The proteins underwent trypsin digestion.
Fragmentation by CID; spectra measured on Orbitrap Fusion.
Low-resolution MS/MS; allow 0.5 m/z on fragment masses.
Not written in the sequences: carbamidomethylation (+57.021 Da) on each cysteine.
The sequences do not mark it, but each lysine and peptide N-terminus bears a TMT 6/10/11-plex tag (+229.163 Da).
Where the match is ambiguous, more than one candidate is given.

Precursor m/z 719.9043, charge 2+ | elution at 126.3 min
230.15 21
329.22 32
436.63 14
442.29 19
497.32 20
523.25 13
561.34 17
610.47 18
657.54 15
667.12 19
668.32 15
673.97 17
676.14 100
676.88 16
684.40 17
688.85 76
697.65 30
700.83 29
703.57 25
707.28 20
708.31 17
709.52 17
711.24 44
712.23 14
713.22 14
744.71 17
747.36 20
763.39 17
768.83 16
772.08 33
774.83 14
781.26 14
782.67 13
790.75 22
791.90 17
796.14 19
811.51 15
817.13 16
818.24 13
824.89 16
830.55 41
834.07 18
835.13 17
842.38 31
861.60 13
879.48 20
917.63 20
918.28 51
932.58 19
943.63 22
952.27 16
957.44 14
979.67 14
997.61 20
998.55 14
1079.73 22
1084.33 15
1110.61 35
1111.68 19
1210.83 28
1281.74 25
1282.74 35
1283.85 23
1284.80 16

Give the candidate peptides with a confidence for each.
VLSFNAAFGQR
ID confidence: firm, 99%
Alternative assignments: none found

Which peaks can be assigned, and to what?
prec-H2O++ at 711.24; y10 at 1110.61; b1 at 329.22; b8 at 1079.73; y9 at 997.61; y10 isotope at 1111.68; b7 at 932.58; b2 at 442.29; y7 at 763.39; y5-NH3 at 561.34; y9 isotope at 998.55; b6 at 861.60

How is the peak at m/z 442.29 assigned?
m/z 442.29 corresponds to b2, i.e. the first 2 residues (VL), charge 1+.

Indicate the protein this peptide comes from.
Pecanex-like protein 3 (PCNX3, Q9H6A9), residues 1438 to 1448.